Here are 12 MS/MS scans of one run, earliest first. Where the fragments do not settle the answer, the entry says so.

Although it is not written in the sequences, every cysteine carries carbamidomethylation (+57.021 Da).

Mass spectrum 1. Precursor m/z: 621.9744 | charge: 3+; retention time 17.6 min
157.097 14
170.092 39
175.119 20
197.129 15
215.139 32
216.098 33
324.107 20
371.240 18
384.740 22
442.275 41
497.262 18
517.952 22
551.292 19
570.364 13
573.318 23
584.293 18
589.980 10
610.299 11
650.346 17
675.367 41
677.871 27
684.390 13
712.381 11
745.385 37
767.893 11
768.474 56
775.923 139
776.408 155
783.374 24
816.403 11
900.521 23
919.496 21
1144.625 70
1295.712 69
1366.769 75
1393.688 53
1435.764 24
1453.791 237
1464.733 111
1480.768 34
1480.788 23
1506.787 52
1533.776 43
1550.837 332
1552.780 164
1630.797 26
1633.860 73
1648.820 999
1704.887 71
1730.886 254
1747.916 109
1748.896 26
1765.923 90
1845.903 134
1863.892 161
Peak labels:
175.119 → y1 +R
371.240 → y3 +PV
442.275 → y4 +A
768.474 → y7 +PTK
384.740 → y7++
1393.688 → y12
1464.733 → y13 +A
1648.820 → y15 +PS
216.098 → b3 +GGT
1295.712 → y12-H3PO4
1453.791 → y14-H3PO4
1550.837 → y15-H3PO4
1630.797 → y15-H2O
775.923 → y15-H3PO4++
816.403 → y15-NH3++
197.129 → internal PV
Candidates, best first:
1. GGTPSASTRNS(+79.97)PTKAPVR: 75%
2. GGTPSAS(+79.97)TRNSPTKAPVR: 15%
3. GGTPSAST(+79.97)RNSPTKAPVR: 10%
Same sequence; the site is what is uncertain.

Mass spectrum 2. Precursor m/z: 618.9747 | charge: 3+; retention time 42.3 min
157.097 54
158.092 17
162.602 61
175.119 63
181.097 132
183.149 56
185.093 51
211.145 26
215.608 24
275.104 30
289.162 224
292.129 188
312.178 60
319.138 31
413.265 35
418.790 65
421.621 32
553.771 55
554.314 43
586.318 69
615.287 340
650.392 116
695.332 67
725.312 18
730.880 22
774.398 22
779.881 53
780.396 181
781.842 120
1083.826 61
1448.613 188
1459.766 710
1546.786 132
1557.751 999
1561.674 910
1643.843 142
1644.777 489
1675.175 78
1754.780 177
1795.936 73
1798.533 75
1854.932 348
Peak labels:
175.119 → y1 +R
312.178 → y2 +H
780.396 → y6
695.332 → y12++
1557.751 → y14 +PA
1644.777 → y15 +S
211.145 → b2 +LP
158.092 → y1-NH3
1459.766 → y14-H3PO4
1546.786 → y15-H3PO4
1643.843 → y16-H3PO4
183.149 → a2
586.318 → precursor-H3PO4+++
157.097 → internal PS-CO
185.093 → internal PS
Candidates, best first:
1. LPSPAGSVKAS(+79.97)PELEHR: 90%
2. LPSPAGS(+79.97)VKASPELEHR: 5%
Same sequence; the site is what is uncertain.

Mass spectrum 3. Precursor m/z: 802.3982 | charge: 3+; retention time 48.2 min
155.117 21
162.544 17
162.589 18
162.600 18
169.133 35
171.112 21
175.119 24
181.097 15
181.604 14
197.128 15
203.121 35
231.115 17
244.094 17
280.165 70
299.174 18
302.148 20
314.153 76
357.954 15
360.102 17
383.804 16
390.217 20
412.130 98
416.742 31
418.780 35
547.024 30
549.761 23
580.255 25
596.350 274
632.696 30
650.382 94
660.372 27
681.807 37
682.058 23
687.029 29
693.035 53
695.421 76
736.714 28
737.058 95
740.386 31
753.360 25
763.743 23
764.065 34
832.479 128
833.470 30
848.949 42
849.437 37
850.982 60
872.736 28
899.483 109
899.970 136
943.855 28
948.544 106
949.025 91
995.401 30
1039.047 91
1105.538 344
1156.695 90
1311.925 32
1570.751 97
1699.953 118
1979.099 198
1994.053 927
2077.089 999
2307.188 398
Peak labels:
175.119 → y1 +R
596.350 → y5
695.421 → y6 +V
832.479 → y7 +H
416.742 → y7++
1156.695 → y10 +PVK
848.949 → y15++
1994.053 → y18 +PVT
231.115 → b2 +VM
412.130 → b3 +T(+79.97)
1699.953 → y16-H3PO4
948.544 → y18-H3PO4++
2077.089 → y19-H3PO4
1039.047 → y19-H3PO4++
314.153 → b3-H3PO4
203.121 → a2
169.133 → internal PV-CO
197.128 → internal PV
Candidates, best first:
1. VMT(+79.97)PVTSGKTS(+79.97)PVKHVPQPVR: 65%
2. VMT(+79.97)PVTS(+79.97)GKTSPVKHVPQPVR: 10%
3. VMT(+79.97)PVTSGKT(+79.97)SPVKHVPQPVR: 10%
Same sequence; the site is what is uncertain.

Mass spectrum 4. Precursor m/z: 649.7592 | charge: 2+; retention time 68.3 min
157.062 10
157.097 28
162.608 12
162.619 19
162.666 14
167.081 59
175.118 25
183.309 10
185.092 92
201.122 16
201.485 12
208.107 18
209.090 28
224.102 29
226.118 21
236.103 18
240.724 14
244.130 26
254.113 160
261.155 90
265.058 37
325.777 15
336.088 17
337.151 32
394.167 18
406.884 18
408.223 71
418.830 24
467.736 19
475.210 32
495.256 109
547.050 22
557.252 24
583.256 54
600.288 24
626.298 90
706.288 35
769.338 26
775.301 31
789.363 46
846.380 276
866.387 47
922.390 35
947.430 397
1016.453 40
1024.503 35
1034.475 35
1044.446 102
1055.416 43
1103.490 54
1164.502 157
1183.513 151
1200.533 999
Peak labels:
261.155 → y2 +NK
408.223 → y3 +F
495.256 → y4 +S
626.298 → y5 +M
789.363 → y6 +Y
846.380 → y7 +G
947.430 → y8 +T
265.058 → b2 +S(+79.97)P
244.130 → y2-NH3
1016.453 → y9-H2O
557.252 → y10-H2O++
167.081 → b2-H3PO4
254.113 → b3-H3PO4
706.288 → b7-H3PO4
Candidates, best first:
1. S(+79.97)PSTGYMSFNK: 95%

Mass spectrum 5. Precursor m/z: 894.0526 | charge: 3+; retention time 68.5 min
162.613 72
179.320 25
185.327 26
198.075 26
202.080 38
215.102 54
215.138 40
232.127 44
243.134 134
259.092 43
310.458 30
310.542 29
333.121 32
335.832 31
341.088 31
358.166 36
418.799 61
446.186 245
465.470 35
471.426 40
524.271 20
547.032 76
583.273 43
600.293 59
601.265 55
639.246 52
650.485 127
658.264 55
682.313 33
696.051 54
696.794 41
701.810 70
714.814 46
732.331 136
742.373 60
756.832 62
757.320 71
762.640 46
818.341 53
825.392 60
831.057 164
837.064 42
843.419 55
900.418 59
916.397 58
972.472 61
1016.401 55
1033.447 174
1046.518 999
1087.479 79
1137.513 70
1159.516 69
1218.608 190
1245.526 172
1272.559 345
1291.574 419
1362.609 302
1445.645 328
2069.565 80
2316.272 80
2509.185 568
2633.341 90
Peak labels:
232.127 → y2 +NV
243.134 → b2 +LE
600.293 → b5 +NDK
742.373 → b7 +AA
843.419 → b8 +T
1087.479 → b10 +ED
601.265 → b11++ +N
1272.559 → b12 +A
215.102 → y2-NH3
583.273 → b5-NH3
825.392 → b8-H2O
757.320 → b14-NH3++
215.138 → a2
Candidates, best first:
1. LENDKAATEDNAEEVNSMQNMNNV: 90%

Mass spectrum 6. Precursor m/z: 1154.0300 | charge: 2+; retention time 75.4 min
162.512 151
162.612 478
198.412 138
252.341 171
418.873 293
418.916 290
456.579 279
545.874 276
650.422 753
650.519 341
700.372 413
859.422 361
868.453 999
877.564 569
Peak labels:
700.372 → y6
868.453 → y8 +PA
859.422 → b10
Candidates, best first:
1. APSSASLSSAGPSATS(+79.97)PAPADLER: 40%
2. APSSASLSSAGPSAT(+79.97)SPAPADLER: 5%
Same sequence; the site is what is uncertain.

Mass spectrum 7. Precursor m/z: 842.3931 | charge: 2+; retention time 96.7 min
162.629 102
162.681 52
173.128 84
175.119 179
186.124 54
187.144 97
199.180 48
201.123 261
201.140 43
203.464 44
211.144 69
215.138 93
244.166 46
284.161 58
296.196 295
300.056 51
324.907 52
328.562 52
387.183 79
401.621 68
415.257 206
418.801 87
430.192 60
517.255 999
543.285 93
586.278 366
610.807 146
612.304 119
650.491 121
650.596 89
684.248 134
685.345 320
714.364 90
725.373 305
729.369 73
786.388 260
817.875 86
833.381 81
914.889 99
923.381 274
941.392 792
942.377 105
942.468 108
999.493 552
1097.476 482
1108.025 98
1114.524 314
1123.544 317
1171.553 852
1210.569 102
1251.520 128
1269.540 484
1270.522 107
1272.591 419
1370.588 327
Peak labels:
175.119 → y1 +R
517.255 → y4 +PNM
684.248 → y5 +S(+79.97)
941.392 → y8 +GTV
1097.476 → y10 +GV
1269.540 → y12 +GD
1370.588 → y13 +T
201.123 → b2 +LS
415.257 → b4 +LT
586.278 → y5-H3PO4
685.345 → y6-H3PO4
786.388 → y7-H3PO4
923.381 → y8-H2O
942.468 → y9-H3PO4
999.493 → y10-H3PO4
1114.524 → y11-H3PO4
1171.553 → y12-H3PO4
1251.520 → y12-H2O
1272.591 → y13-H3PO4
296.196 → b3-H2O
725.373 → b8-H2O
173.128 → a2
833.381 → precursor-H2O++
187.144 → internal LT-CO
215.138 → internal LT
Candidates, best first:
1. LSLTGDGVGTVS(+79.97)PNMR: 99%

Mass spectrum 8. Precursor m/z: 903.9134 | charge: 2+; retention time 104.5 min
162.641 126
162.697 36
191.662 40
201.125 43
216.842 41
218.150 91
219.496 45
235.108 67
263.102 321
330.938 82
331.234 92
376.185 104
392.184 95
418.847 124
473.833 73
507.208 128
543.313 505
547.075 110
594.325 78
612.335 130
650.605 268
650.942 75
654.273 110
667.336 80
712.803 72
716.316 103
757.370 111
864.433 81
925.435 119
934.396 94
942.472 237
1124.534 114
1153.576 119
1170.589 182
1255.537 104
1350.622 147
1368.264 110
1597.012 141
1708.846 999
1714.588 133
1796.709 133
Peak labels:
218.150 → y2 +AK
331.234 → y3 +L
543.313 → y5 +PD
925.435 → y8 +SKS(+79.97)
716.316 → y12++
263.102 → b2 +FD
376.185 → b3 +I
654.273 → b5 +YD
201.125 → y2-NH3
612.335 → y6-H3PO4
942.472 → y9-H3PO4
1170.589 → y11-H3PO4
667.336 → y12-H3PO4++
235.108 → a2
507.208 → internal DIYD
Candidates, best first:
1. FDIYDIDSKS(+79.97)PDLAK: 95%

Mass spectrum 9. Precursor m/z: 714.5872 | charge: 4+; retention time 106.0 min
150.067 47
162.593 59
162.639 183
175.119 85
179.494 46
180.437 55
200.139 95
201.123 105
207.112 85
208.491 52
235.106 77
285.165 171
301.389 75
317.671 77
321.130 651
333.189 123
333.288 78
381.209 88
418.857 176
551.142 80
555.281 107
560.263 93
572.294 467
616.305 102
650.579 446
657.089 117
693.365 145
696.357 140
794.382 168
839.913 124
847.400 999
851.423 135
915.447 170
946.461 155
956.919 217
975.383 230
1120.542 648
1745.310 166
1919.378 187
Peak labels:
175.119 → y1 +R
572.294 → y4 +PHY
847.400 → y7 +SST
946.461 → y8 +V
1120.542 → y10 +SS
696.357 → y13++ +ASL
285.165 → b2 +RQ
693.365 → b6-H3PO4
975.383 → b8-H2O
201.123 → internal SL
Candidates, best first:
1. RQPES(+79.97)LDSVDSAVASLSSVSSTPHYR: 80%
2. RQPESLDS(+79.97)VDSAVASLSSVSSTPHYR: 5%
Same sequence; the site is what is uncertain.

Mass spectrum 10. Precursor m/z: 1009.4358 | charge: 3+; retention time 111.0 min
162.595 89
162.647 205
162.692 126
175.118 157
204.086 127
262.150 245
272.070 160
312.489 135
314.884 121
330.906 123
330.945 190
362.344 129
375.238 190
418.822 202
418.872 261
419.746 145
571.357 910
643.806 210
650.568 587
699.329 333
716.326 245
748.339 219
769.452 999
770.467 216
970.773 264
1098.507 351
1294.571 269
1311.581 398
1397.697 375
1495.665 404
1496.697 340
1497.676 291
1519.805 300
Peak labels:
175.118 → y1 +R
262.150 → y2 +S
375.238 → y3 +L
571.357 → y5 +PV
769.452 → y7 +PT
716.326 → b6
1311.581 → b11
1495.665 → b13 +PS
748.339 → b13++
419.746 → y8-H3PO4++
272.070 → b2-H2O
1294.571 → b11-NH3
Candidates, best first:
1. ECAEILLQHGCPSETS(+79.97)PTS(+79.97)PTPVLSR: 60%
2. ECAEILLQHGCPSET(+79.97)SPTS(+79.97)PTPVLSR: 15%
Same sequence; the site is what is uncertain.

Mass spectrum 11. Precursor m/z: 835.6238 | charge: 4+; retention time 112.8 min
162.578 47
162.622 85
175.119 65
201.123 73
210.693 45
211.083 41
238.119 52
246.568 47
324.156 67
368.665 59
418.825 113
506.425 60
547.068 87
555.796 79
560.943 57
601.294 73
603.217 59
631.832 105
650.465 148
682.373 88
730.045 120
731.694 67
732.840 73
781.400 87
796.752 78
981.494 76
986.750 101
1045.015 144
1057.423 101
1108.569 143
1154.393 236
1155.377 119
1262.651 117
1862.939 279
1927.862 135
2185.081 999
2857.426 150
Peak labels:
175.119 → y1 +R
682.373 → y5
1108.569 → y9
1262.651 → y11 +GP
631.832 → y11++
1862.939 → y17
1045.015 → y19++ +PE
1154.393 → b9
324.156 → internal PPE
Candidates, best first:
1. GGWHSQEEY(+79.97)PPEAGFLPDGPPLSEHELQR: 50%
2. GGWHS(+79.97)QEEYPPEAGFLPDGPPLSEHELQR: 40%
Same sequence; the site is what is uncertain.

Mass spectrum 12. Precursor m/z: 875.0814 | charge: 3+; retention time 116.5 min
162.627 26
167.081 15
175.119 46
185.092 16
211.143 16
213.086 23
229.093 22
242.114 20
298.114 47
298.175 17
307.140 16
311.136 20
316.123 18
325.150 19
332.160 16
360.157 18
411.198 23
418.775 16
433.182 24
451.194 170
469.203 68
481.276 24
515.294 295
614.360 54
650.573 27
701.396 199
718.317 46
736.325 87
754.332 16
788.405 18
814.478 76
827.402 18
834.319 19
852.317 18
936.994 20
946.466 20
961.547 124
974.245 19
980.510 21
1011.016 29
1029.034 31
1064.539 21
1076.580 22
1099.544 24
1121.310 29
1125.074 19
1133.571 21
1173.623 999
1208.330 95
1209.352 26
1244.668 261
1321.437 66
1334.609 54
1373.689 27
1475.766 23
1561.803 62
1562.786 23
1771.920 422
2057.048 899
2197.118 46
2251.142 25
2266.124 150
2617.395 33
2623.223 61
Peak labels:
175.119 → y1 +R
515.294 → y4 +PKD
614.360 → y5 +V
701.396 → y6 +S
814.478 → y7 +L
961.547 → y8 +F
481.276 → y8++
1076.580 → y9 +D
1173.623 → y10 +P
1244.668 → y11 +A
1373.689 → y12 +E
1561.803 → y14 +ST
1771.920 → y16 +PL
936.994 → y17++ +T
980.510 → y18++ +S
2057.048 → y19 +P
1029.034 → y19++
1064.539 → y20++ +A
242.114 → b3 +SGP
852.317 → b9
2197.118 → y21-H2O
1099.544 → y21-NH3++
311.136 → b4-H3PO4
469.203 → b6-H3PO4
754.332 → b9-H3PO4
834.319 → b9-H2O
2623.223 → precursor
167.081 → internal PS-H2O
185.092 → internal PS
211.143 → internal PL
213.086 → internal PD
298.175 → internal PLS
360.157 → internal PDF
Candidates, best first:
1. SGPS(+79.97)SAPSTPLSTEAPDFLSVPKDR: 55%
2. SGPSS(+79.97)APSTPLSTEAPDFLSVPKDR: 35%
Same sequence; the site is what is uncertain.

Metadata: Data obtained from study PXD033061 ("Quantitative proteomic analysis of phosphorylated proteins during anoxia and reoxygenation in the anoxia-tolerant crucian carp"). Species sampled: Carassius carassius. Sample details: material: brain; extract: phosphopeptides (TiO2 enrichment). Digestion protease: trypsin. For these measurements the instrument was Q Exactive.